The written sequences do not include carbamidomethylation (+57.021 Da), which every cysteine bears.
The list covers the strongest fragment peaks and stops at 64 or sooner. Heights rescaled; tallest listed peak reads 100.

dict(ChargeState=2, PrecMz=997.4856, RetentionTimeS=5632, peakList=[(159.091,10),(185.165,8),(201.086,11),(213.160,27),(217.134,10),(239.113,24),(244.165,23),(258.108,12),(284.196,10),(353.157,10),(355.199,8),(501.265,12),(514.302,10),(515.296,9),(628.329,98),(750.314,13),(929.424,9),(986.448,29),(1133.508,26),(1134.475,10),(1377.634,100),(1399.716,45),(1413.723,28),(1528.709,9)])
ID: VLAEGFPFFGGEDPSAEPK
How sure: strong
Close rivals: -
Modified residues: none | Calculated monoisotopic mass: 1992.9469 Da | Share of listed intensity explained: 66% | Bond coverage: 8 of 18
Fragment annotation:
- a2, 185.165
- int(AE), 201.086
- b2, 213.160
- y2, 244.165
- int(AEG), 258.108
- b3, 284.196
- y3-H2O, 355.199
- y6, 628.329
- y9, 929.424
- y10, 986.448
- y11, 1133.508
- y13, 1377.634

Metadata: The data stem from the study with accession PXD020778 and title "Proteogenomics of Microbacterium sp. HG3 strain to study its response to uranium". Organism of origin: Microbacterium sp. Sample conditions: strain: HG3. The peptides result from digestion with trypsin. Measured on Q Exactive HF.